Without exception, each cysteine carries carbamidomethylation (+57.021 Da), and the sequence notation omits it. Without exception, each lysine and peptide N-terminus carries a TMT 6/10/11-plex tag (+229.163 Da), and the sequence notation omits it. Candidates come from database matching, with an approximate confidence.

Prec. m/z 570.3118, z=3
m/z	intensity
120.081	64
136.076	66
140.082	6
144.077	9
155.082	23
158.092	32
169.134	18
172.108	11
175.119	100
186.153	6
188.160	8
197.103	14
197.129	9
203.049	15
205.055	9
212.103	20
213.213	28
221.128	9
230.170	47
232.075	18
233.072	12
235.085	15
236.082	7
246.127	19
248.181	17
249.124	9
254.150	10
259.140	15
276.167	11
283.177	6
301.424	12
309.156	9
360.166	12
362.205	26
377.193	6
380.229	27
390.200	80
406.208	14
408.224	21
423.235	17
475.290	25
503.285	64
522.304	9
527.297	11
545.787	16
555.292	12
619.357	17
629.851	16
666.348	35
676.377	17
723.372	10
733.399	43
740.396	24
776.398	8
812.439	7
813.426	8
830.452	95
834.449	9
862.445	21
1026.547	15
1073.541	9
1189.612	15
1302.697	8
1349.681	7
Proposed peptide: CIYGRPGGPVFTR (99%)
Modifications: only the fixed ones; Elemental formula: C74[13C]4H122N21[15N]O19S; Bond coverage: 12 of 12; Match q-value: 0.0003; Taxon: Mus musculus; Neutral mass: 1707.914 Da; Residues the ladder does not order: none
Fragment matches:
120.081	64	F immonium
136.076	66	Y immonium
140.082	6	?
144.077	9	?
155.082	23	int. PG
158.092	32	y1-NH3
169.134	18	int. PV-CO
172.108	11	?
175.119	100	y1
186.153	6	?
188.160	8	?
197.103	14	?
197.129	9	int. PV
203.049	15	?
205.055	9	?
212.103	20	int. PGG
213.213	28	?
221.128	9	int. FT-CO
230.170	47	tag ion
232.075	18	?
233.072	12	?
235.085	15	?
236.082	7	?
246.127	19	?
248.181	17	?
249.124	9	int. FT
254.150	10	int. GPV
259.140	15	y2-NH3
276.167	11	y2
283.177	6	?
301.424	12	?
309.156	9	int. PGGP
360.166	12	?
362.205	26	a1
377.193	6	int. YGR
380.229	27	?
390.200	80	b1
406.208	14	y3-NH3
408.224	21	int. PGGPV
423.235	17	y3
475.290	25	a2
503.285	64	b2
522.304	9	y4
527.297	11	?
545.787	16	b8(2+)
555.292	12	int. PGGPVF
619.357	17	y5
629.851	16	?
666.348	35	b3
676.377	17	y6
723.372	10	b4
733.399	43	y7
740.396	24	?
776.398	8	?
812.439	7	y8-H2O
813.426	8	y8-NH3
830.452	95	y8
834.449	9	?
862.445	21	b5-NH3
1026.547	15	y10-NH3
1073.541	9	b8-NH3
1189.612	15	y11-NH3
1302.697	8	y12-NH3
1349.681	7	?

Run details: Sample source (organism): Mus musculus. Experimental condition: run type: fraction series; material: hippocampus; time: 12 months of age; extract: RIPA-insoluble fraction (8 M urea, 2% SDS); tmt mix: wild type and N40K transgenic; fraction: 15. Proteins were digested with trypsin. Peptides were fragmented with HCD and the spectra were recorded on Q Exactive HF.